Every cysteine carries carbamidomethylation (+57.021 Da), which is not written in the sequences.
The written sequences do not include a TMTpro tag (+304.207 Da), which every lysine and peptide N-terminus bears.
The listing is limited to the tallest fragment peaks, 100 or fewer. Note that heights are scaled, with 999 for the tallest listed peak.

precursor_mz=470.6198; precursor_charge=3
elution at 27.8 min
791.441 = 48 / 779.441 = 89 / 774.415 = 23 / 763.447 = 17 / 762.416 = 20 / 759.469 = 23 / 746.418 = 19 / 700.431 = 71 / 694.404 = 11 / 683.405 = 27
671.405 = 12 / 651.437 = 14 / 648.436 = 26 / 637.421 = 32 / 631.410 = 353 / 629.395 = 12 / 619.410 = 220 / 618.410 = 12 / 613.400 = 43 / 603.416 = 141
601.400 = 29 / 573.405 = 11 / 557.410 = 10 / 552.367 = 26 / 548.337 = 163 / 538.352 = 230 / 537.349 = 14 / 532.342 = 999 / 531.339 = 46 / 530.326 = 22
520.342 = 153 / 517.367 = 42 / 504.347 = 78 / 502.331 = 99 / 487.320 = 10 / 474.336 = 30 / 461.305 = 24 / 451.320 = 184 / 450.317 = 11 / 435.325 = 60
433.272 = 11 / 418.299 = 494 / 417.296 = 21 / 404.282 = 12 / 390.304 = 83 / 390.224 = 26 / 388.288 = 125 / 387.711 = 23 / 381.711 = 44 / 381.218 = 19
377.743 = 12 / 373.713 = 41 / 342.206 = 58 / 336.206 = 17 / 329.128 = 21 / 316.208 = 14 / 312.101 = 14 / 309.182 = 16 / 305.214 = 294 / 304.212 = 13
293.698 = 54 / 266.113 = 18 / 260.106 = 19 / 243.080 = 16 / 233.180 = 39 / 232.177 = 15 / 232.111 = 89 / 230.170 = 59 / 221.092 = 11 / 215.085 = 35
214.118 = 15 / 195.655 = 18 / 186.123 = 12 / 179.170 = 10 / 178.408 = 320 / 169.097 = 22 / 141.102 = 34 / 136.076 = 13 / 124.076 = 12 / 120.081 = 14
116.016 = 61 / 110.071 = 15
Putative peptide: LNVCVS(-h2o)K
Estimated confidence: 90%
Modifications: dehydration on S6
Calculated mass: 1408.8358 Da
Mass error: +1.3 ppm
Explained intensity: 64%
Cleavages seen: 6 of 6
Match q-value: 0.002
Precursor neutral mass: 1408.838 Da
Identified fragments: 451.320 is y1 +K; 520.342 is y2 +S(-h2o); 619.410 is y3 +V; 779.441 is y4 +C; 390.224 is y4^2+; 418.299 is b1 +L; 532.342 is b2 +N; 631.410 is b3 +V; 791.441 is b4 +C; 502.331 is y2-18; 601.400 is y3-18; 762.416 is y4-17; 381.218 is y4-18^2+; 381.711 is y4-17^2+; 613.400 is b3-18; 774.415 is b4-17; 390.304 is a1; 504.347 is a2; 603.416 is a3; 763.447 is a4; 141.102 is int. VS(-h2o)-28; 169.097 is int. VS(-h2o); 186.123 is int. NV-28; 214.118 is int. NV; 232.111 is int. VC-28; 260.106 is int. VC; 329.128 is int. CVS(-h2o); 305.214 is intact tag

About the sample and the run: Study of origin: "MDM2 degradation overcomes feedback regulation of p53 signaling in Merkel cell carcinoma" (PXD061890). Origin (species): Homo sapiens. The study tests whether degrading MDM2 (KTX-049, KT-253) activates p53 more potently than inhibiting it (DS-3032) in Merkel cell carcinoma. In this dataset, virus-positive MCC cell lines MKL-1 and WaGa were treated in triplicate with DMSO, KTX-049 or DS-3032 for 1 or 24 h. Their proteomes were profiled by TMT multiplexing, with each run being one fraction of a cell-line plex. Protease used: trypsin. Instrument: Orbitrap Fusion Lumos; fragmentation: HCD.